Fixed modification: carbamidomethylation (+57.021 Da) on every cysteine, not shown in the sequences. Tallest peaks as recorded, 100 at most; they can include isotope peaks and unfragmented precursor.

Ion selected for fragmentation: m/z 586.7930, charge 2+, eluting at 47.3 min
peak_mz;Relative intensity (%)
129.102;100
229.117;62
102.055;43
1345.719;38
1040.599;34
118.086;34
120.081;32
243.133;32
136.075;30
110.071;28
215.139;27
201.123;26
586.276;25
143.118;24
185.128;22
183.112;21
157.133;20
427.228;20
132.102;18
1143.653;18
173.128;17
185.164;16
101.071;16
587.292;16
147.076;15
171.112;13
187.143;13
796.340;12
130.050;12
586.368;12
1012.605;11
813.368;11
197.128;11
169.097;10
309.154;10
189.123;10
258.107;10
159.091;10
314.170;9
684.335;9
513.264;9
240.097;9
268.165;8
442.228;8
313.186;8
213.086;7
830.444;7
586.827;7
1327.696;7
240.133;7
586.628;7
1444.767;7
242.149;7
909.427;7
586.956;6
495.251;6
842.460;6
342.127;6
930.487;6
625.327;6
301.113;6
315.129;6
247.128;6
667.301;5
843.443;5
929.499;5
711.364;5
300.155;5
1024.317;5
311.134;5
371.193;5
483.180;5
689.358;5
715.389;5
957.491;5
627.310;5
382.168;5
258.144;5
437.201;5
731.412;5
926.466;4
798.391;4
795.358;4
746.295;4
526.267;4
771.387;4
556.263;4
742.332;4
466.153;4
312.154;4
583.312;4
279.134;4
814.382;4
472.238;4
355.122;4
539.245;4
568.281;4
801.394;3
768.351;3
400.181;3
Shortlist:
1) ALEQANGELEV, near certain
Theoretical neutral mass: 1171.5721 Da
Explained intensity: 25%
Backbone bonds with an ion: 9 of 10
Protein match: Keratin, type I cytoskeletal 19 (Krt19, P19001)
Location: 103-113
Organism: Mus musculus
Measured neutral mass: 1171.571 Da
Fragment annotation: 101.071 imm(Q); 102.055 imm(E); 118.086 y1; 157.133 a2; 185.128 b2; 229.117 y2-H2O; 247.128 y2; 300.155 internal-GEL; 301.113 internal-NGE; 314.170 b3; 371.193 internal-LEQ; 442.228 b4; 495.251 b5-H2O; 513.264 b5; 627.310 b6; 667.301 b7-NH3; 684.335 b7; 795.358 b8-H2O; 796.340 b8-NH3; 813.368 b8; 909.427 b9-NH3; 926.466 b9

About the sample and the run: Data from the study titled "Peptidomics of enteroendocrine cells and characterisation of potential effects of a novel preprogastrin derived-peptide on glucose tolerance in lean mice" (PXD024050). The specimen is from Mus musculus. The peptides were not produced by a protease digestion step. Acquired on Q Exactive.